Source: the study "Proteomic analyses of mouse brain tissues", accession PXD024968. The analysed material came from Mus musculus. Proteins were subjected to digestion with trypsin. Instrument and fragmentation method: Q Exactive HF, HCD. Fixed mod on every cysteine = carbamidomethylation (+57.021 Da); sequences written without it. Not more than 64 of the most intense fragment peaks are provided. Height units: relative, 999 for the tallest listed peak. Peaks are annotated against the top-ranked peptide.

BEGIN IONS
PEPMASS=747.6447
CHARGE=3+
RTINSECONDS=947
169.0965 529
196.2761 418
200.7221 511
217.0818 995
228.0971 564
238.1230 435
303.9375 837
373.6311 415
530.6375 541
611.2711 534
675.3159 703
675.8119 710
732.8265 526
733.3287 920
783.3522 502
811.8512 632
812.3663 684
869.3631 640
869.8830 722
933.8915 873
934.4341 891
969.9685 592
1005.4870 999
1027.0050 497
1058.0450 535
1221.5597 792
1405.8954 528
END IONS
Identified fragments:
y9 934.4341
y10 1005.4870
y12 1221.5597
y14²⁺ 675.3159
y15²⁺ 732.8265
y16²⁺ 783.3522
y17²⁺ 811.8512
y18²⁺ 869.3631
y19²⁺ 933.8915
b3-H2O 228.0971
internal-SE 217.0818
y14²⁺ iso1 675.8119
y15²⁺ iso1 733.3287
Peptide call: ASSEEDGTN[Deamidated]GASEASDEKEAAGK
Probability: 0.90
From protein: Very-long-chain (3R)-3-hydroxyacyl-CoA dehydratase 1 (Hacd1, Q9QY80)
Species: Mus musculus
Residues whose order the peaks leave open: A1-E4, G10-A11, S12-E13, S15-K23